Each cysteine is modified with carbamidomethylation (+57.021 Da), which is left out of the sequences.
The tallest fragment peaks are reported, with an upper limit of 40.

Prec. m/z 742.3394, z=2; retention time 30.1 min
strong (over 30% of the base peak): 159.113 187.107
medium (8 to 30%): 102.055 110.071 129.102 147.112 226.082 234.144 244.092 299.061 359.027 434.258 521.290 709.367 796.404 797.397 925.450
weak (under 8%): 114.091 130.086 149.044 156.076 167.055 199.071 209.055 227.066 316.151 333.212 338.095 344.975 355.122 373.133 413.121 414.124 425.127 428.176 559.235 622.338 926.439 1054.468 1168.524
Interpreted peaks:
  147.112 y1 +K
  234.144 y2 +S
  333.212 y3 +V
  434.258 y4 +T
  521.290 y5 +S
  622.338 y6 +T
  709.367 y7 +S
  796.404 y8 +S
  925.450 y9 +E
  1168.524 y11 +NE
  187.107 b2 +SV
  316.151 b3 +E
  559.235 b5 +NE
  129.102 y1-H2O
  130.086 y1-NH3
  159.113 a2
  226.082 internal EN-H2O
  244.092 internal EN
  355.122 internal ENE-H2O
  373.133 internal ENE
  102.055 Imm-E
Hits:
  SVENEESSTSTVSK (confidence 0.99)
PTMs: none | Elemental formula: C58H98N16O29 | Error: -2.9 ppm | Intensity explained: 71% | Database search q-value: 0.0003 | Stretches of unproven order: S1-V2, N4-E5

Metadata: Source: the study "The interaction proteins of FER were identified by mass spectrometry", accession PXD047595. organism=Arabidopsis thaliana. Sample details: genotype: FER-GFP transgenic; treatment: FER-GFP pull-down. Enzyme used for proteolysis: trypsin. Instrument = Q Exactive Plus; fragmentation = HCD.